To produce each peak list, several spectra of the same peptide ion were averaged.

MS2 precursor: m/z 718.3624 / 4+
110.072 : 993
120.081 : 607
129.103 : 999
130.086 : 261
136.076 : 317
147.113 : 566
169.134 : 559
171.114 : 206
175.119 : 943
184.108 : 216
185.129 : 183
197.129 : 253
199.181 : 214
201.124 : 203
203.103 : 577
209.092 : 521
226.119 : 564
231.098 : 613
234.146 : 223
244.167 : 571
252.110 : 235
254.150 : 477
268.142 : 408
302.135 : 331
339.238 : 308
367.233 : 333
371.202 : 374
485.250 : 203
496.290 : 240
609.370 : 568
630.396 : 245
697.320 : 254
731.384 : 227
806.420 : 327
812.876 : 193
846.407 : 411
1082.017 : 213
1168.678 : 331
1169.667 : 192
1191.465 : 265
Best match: NKPVGIVSTTEDGERDNIVDFVNHSK - 90%
Modifications: none
Elemental formula: C122H196N36O44
Theoretical neutral mass: 2869.4206 Da
Matched intensity: 46%
Backbone bonds with an ion: 9 of 25
Protein: Dual-specificity RNA pseudouridine synthase RluF (rluF, P32684)
Protein's organism: Escherichia coli
Order not shown by the fragments: N1-G5, S8-V19, F21-V22
Peaks accounted for: 110.072: imm(H) | 120.081: imm(F) | 129.103: y1-H2O | 130.086: y1-NH3 | 147.113: y1 | 226.119: b2-NH3 | 234.146: y2 | 254.150: int. PVG | 367.233: int. PVGI | 371.202: y3 | 485.250: y4 | 496.290: b5 | 609.370: b6 | 731.384: y6 | 846.407: y7 | 1082.017: y19 2+

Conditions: The sample comes from Escherichia coli. The technique used to fragment the peptides was HCD.